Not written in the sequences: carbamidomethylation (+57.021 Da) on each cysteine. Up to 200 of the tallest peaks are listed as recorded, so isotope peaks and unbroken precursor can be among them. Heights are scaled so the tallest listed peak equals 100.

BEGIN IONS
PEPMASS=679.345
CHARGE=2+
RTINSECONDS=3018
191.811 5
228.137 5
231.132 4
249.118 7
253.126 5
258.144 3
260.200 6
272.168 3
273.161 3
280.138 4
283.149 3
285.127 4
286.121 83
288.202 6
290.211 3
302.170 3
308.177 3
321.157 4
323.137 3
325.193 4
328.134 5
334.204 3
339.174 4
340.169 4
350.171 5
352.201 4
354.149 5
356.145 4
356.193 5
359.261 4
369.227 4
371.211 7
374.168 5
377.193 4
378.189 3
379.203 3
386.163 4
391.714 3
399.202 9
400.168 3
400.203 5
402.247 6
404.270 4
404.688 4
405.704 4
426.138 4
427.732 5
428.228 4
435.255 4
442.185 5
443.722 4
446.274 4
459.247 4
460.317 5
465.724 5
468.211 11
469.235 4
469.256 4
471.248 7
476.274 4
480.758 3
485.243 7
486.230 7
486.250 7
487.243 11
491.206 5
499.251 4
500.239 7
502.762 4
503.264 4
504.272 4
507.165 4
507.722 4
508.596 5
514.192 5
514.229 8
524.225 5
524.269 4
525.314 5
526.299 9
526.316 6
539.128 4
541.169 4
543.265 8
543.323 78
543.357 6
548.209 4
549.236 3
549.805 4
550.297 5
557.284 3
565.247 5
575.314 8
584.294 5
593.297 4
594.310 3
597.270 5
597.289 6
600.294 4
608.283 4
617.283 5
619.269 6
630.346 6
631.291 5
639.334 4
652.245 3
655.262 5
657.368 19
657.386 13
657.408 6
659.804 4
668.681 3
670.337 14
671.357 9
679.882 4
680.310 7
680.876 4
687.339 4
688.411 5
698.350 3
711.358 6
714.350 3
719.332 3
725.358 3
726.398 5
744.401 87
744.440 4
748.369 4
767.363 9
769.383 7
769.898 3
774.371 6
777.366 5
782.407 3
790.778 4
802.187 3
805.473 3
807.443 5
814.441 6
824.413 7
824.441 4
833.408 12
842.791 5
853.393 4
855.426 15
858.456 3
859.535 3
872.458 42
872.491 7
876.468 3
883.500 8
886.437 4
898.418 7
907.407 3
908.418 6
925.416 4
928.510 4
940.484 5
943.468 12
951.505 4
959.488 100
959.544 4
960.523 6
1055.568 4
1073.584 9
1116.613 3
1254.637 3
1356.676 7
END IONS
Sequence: [Formyl]-WALSQSNPSALR (prob. 0.85)
Theoretical neutral mass: 1356.6786 Da | Intensity explained: 41% | Cleavages seen: 8 of 11 | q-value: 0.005
Fragment assignments:
ion	m/z
b2	286.12
y2	288.20
a3	371.21
b3	399.20
y8-H2O++	427.73
y4	446.27
y9-H2O++	471.25
b4	486.23
y5-H2O	525.31
y5-NH3	526.30
y5	543.32
b5-NH3	597.27
y6	657.37
parent-H2O++	670.34
y7-H2O	726.40
y7	744.40
y8-NH3	855.43
y8	872.46
y9	959.49

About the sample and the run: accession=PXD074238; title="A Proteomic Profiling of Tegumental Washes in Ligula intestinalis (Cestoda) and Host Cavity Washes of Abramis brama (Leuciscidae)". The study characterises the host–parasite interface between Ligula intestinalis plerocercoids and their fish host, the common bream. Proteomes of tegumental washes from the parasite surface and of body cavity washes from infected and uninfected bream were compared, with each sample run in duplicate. Sample details: extract: PBS wash with protease inhibitors. Digestion protease: trypsin. Measured on timsTOF Pro.